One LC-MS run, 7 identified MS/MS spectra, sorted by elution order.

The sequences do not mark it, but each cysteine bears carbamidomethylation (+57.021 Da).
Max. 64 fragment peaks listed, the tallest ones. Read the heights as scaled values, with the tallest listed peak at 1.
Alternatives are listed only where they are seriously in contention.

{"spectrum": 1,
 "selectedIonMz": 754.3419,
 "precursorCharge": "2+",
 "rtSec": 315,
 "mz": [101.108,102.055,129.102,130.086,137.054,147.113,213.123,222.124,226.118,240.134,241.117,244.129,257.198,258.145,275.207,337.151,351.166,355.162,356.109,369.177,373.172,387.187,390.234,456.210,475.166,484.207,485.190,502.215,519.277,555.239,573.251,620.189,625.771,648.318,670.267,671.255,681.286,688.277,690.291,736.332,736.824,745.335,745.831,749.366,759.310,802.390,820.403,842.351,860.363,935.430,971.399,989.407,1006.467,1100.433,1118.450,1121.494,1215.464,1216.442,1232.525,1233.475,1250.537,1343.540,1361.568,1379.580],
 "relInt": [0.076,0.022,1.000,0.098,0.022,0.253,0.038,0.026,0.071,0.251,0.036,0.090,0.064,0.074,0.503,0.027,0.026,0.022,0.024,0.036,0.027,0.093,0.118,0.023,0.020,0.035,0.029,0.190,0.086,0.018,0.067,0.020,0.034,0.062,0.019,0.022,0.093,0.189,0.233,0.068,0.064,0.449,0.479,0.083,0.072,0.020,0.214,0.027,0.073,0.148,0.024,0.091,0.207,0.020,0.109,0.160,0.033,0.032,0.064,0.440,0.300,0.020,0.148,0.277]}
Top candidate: KEEDADATEEDKK 99%
Ion assignments: 129.102 [y1-H2O], 275.207 [y2], 745.831 [precursor-NH3++], 745.335 [precursor-H2O++], 1233.475 [b11], 1250.537 [y11], 1379.580 [y12], 147.113 [y1], 240.134 [b2-H2O], 690.291 [y12++], 820.403 [y7], 1006.467 [y9], 502.215 [b4], 688.277 [b6], 1121.494 [y10], 935.430 [y8], 1361.568 [b12], 390.234 [y3], 1118.450 [b10], 130.086 [y1-NH3], 387.187 [b3], 681.286 [b12++], 989.407 [b9], 244.129 [DK internal], 519.277 [y4], 749.366 [y6], 101.108 [a1], 258.145 [b2], 860.363 [b8], 759.310 [b7], 573.251 [b5], 1232.525 [y11-H2O], 257.198 [y2-H2O], 648.318 [y5], 369.177 [b3-H2O], 241.117 [b2-NH3], 484.207 [b4-H2O], 625.771 [y11++], 1215.464 [b11-H2O], 1216.442 [b11-NH3], 485.190 [b4-NH3], 373.172 [EDK internal], 842.351 [b8-H2O], 971.399 [b9-H2O], 102.055 [immonium E], 671.255 [b6-NH3], 355.162 [EDK-H2O internal], 802.390 [y7-H2O], 1100.433 [b10-H2O], 475.166 [TEED internal], 670.267 [b6-H2O], 555.239 [b5-H2O]

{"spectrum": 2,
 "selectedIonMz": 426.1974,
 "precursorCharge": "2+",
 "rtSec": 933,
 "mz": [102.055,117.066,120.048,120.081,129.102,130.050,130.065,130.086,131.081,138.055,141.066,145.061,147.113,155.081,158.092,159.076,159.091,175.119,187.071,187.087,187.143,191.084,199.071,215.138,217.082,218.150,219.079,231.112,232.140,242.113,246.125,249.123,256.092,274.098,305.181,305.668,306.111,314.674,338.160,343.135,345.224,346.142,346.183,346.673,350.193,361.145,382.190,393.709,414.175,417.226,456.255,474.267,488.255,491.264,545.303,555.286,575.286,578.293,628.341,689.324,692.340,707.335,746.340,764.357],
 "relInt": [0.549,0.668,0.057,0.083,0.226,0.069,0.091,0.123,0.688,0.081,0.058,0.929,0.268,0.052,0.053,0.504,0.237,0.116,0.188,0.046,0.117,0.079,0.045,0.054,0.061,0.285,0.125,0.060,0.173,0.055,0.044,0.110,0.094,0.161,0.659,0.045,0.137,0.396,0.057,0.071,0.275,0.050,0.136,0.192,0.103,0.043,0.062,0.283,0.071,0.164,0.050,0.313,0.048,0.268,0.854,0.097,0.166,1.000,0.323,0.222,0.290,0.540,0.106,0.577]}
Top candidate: SGESWSAK 99%
Ion assignments: 578.293 [y5], 145.061 [b2], 117.066 [a2], 305.181 [y3], 764.357 [y7], 102.055 [immonium E], 707.335 [y6], 218.150 [y2], 491.264 [y4], 147.113 [y1], 159.091 [immonium W], 129.102 [y1-H2O], 689.324 [y6-H2O], 187.071 [GE internal], 130.086 [y1-NH3], 746.340 [y7-H2O], 256.092 [b3-H2O], 217.082 [ES internal], 199.071 [ES-H2O internal]
Probably co-isolated: SAM[Oxidation]AELGR, 2+, precursor 425.71. Ions: 159.076 [b2], 175.119 [y1], 232.140 [y2], 306.111 [b3], 345.224 [y3], 474.267 [y4], 545.303 [y5], 692.340 [y6]

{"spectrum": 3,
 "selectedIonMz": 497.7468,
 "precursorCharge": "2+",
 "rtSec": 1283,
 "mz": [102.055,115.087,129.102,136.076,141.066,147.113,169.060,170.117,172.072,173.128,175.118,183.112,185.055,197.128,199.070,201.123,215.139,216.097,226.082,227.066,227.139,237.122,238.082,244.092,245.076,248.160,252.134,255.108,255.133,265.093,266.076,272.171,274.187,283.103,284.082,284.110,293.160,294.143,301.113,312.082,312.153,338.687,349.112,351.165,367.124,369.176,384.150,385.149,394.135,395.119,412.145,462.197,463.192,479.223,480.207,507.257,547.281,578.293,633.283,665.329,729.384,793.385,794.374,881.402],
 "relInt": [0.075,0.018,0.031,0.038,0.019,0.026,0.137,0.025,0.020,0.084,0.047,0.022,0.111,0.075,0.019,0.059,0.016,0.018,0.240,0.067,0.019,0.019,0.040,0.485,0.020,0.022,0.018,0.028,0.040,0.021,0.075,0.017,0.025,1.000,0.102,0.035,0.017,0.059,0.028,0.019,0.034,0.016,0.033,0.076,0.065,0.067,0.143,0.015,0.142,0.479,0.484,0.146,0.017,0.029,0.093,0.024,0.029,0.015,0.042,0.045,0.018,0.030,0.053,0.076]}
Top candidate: LSESATQMK 90%
Ion assignments: 173.128 [a2], 881.402 [y8], 102.055 [immonium E], 201.123 [b2], 794.374 [y7], 665.329 [y6], 312.153 [b3-H2O], 129.102 [y1-H2O], 147.113 [y1], 507.257 [y4], 183.112 [b2-H2O], 578.293 [y5]

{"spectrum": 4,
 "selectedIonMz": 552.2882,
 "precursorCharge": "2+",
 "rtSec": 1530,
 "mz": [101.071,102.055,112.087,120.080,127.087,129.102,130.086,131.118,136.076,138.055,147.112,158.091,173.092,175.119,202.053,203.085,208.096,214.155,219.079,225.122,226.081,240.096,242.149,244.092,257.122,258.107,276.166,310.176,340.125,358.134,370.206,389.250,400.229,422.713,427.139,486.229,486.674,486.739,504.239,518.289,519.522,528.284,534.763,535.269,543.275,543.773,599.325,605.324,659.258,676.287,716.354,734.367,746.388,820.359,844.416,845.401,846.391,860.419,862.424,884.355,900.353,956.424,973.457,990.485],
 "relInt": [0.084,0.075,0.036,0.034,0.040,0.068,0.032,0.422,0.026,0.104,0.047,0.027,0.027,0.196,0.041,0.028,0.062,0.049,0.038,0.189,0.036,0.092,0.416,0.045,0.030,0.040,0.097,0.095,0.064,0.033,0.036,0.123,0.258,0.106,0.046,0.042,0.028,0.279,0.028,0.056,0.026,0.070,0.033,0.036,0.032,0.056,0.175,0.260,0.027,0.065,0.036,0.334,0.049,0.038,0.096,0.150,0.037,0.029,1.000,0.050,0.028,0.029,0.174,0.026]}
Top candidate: LQQESEITR 99%
Ion assignments: 862.424 [y7], 242.149 [b2], 734.367 [y6], 486.739 [y8-H2O++], 605.324 [y5], 175.119 [y1], 225.122 [b2-NH3], 973.457 [y8-NH3], 845.401 [y7-NH3], 389.250 [y3], 422.713 [y7-H2O++], 276.166 [y2], 844.416 [y7-H2O], 240.096 [QE-H2O internal], 101.071 [immonium Q], 102.055 [immonium E], 543.773 [precursor-NH3++], 518.289 [y4], 214.155 [a2], 258.107 [QE internal], 716.354 [y6-H2O], 370.206 [b3], 112.087 [immonium R-NH3], 257.122 [QQ internal], 158.091 [y1-NH3], 990.485 [y8]
Probably co-isolated: ENNFAQPGAR, 2+, precursor 552.27. Ions: 244.092 [b2], 358.134 [b3], 400.229 [y4], 528.284 [y5], 599.325 [y6], 746.388 [y7]

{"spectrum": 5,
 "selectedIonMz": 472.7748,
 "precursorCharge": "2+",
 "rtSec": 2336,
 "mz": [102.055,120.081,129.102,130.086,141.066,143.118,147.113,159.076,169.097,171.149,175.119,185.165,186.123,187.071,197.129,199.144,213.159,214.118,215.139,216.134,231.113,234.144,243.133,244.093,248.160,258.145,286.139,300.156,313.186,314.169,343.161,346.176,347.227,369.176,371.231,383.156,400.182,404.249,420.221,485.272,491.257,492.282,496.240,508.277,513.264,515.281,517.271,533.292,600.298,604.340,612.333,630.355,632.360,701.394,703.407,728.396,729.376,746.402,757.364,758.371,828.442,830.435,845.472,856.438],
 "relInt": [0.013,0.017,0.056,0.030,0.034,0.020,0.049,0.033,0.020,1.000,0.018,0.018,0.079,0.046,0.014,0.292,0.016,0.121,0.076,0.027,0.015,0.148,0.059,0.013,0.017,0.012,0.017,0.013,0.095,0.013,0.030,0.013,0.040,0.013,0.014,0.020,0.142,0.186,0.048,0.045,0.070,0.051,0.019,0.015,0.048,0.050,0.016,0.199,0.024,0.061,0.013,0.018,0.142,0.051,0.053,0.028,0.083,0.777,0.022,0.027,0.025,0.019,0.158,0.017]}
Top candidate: VVNVEGISK 99%
Ion assignments: 171.149 [a2], 746.402 [y7], 199.144 [b2], 533.292 [y5], 404.249 [y4], 845.472 [y8], 234.144 [y2], 400.182 [NVEG internal], 632.360 [y6], 214.118 [VN internal], 313.186 [b3], 729.376 [y7-NH3], 186.123 [VN-CO internal], 129.102 [y1-H2O], 515.281 [y5-H2O], 147.113 [y1], 187.071 [EG internal], 347.227 [y3], 159.076 [EG-CO internal], 130.086 [y1-NH3], 343.161 [NVE internal], 728.396 [y7-H2O], 216.134 [y2-H2O], 828.442 [y8-NH3], 286.139 [VEG internal], 300.156 [EGI internal], 102.055 [immonium E], 258.145 [y5-H2O++]

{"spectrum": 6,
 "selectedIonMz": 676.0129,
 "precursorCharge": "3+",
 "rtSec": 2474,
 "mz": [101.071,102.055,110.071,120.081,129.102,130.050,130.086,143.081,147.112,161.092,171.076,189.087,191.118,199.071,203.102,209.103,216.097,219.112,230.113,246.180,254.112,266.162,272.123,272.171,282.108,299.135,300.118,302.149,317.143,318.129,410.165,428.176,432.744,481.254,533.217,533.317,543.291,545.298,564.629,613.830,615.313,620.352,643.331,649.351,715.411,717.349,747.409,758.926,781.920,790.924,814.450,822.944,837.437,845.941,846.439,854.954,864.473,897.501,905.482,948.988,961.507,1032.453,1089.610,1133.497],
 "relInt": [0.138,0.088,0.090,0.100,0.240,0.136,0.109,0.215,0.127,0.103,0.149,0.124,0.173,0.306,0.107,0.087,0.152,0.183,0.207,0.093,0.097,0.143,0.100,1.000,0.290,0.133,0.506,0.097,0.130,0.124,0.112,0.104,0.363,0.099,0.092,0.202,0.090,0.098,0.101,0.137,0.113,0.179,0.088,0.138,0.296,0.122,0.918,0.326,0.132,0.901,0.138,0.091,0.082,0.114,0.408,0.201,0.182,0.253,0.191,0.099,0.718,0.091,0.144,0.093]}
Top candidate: [Acetyl]-SSTQSPVAHKPTIM[Oxidation]EQVK 99%
Ion assignments: 747.409 [y13++], 790.924 [y14++], 961.507 [y8], 300.118 [b3-H2O], 846.439 [y7-H2O], 758.926 [y14-CH4SO++], 199.071 [b2-H2O], 715.411 [y13-CH4SO++], 897.501 [y8-CH4SO], 129.102 [y1-H2O], 230.113 [TQ internal], 533.317 [PVAHK internal], 854.954 [y15++], 905.482 [y16++], 216.097 [QS internal], 1089.610 [y9], 266.162 [HK internal], 649.351 [y11++], 101.071 [immonium Q], 613.830 [y10++], 130.050 [b1], 299.135 [STQ-H2O internal], 781.920 [y14-H2O++], 317.143 [STQ internal], 147.112 [y1], 189.087 [a2], 318.129 [b3], 845.941 [y15-H2O++], 130.086 [y1-NH3], 428.176 [b4-H2O], 481.254 [y8++], 948.988 [y17++], 545.298 [y9++], 246.180 [y2], 533.217 [b5], 110.071 [immonium H], 102.055 [a1], 209.103 [AH internal]
Probably co-isolated: AFTADESSGVDPR, 2+, precursor 676.31. Ions: 219.112 [b2], 272.171 [y2], 543.291 [y5], 717.349 [y7], 1032.453 [y10], 1133.497 [y11]

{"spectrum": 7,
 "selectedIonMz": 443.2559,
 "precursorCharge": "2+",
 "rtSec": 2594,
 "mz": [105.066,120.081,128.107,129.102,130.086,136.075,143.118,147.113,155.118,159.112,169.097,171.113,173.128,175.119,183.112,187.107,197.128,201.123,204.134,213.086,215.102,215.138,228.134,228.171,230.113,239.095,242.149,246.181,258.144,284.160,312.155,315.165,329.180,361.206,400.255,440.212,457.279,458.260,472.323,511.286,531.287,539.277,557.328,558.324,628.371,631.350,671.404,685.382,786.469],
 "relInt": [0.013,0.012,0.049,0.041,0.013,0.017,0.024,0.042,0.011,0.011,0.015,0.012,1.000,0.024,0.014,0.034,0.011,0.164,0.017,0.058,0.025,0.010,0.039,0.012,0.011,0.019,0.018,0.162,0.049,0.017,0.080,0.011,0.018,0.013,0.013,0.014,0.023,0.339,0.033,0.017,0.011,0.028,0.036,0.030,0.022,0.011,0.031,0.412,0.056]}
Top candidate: SIGAVPDVK 99%
Ion assignments: 173.128 [a2], 685.382 [y7], 458.260 [y4], 201.123 [b2], 246.181 [y2], 312.155 [VPD internal], 213.086 [PD internal], 258.144 [b3], 147.113 [y1], 129.102 [y1-H2O], 228.134 [GAV internal], 557.328 [y5], 187.107 [DV-CO internal], 215.102 [DV internal], 143.118 [IG-CO internal], 628.371 [y6], 242.149 [IGA internal], 329.180 [b4], 183.112 [b2-H2O], 130.086 [y1-NH3], 361.206 [y3], 171.113 [IG internal], 228.171 [y2-H2O], 197.128 [VP internal]

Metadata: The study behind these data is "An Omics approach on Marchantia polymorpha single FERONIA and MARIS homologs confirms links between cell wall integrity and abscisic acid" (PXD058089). Derived from Marchantia polymorpha. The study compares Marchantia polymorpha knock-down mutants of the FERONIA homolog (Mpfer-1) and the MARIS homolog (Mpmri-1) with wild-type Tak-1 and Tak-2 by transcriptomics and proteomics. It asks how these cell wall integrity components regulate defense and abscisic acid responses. Sample conditions: run type: fraction series; material: thallus with rhizoids; pooled conditions: Tak-1, Tak-2, Mpfer-1, Mpmri-1; extract: strong cation exchange fractionation; fraction: SCX fraction 5. Proteolytic enzyme: trypsin. Mass spectrometer: Q Exactive Plus. Fragmentation method: HCD.